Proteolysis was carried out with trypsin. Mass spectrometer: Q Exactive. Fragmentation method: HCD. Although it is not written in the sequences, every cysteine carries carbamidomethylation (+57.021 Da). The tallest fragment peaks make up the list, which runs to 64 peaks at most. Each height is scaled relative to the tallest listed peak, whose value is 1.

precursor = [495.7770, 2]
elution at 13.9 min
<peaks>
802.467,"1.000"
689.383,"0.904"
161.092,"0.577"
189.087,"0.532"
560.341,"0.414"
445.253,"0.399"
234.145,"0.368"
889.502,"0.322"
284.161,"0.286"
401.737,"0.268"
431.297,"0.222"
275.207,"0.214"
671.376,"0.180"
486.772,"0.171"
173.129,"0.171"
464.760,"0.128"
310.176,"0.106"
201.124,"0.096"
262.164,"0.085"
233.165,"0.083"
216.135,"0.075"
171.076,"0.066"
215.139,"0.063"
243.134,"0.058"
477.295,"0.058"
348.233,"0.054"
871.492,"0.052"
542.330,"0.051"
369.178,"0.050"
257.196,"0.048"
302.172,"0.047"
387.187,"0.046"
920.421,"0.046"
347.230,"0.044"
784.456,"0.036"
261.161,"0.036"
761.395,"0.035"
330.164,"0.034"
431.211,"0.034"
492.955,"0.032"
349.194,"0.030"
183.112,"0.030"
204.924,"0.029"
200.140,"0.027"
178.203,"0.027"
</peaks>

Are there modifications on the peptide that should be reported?
Negative.

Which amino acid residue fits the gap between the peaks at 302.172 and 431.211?
The gap equals 129.039 and corresponds to glutamate (E), which has a residue mass of 129.043.

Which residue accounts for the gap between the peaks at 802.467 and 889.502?
The step is 87.035; serine (S) has residue mass 87.032 and matches it.

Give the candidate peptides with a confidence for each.
TSLEEGVKK, 99%

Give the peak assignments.
275.207 [y2 +KK] | 431.297 [y4 +GV] | 560.341 [y5 +E] | 689.383 [y6 +E] | 802.467 [y7 +L] | 401.737 [y7++] | 889.502 [y8 +S] | 445.253 [y8++] | 189.087 [b2 +TS] | 302.172 [b3 +L] | 431.211 [b4 +E] | 257.196 [y2-H2O] | 542.330 [y5-H2O] | 671.376 [y6-H2O] | 784.456 [y7-H2O] | 871.492 [y8-H2O] | 171.076 [b2-H2O] | 284.161 [b3-H2O] | 161.092 [a2] | 486.772 [precursor-H2O++] | 173.129 [internal SL-CO] | 183.112 [internal SL-H2O] | 201.124 [internal SL] | 215.139 [internal LE-CO] | 243.134 [internal LE] | 330.164 [internal SLE]

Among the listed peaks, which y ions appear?
y2, y4, y5, y6, y7 and y8.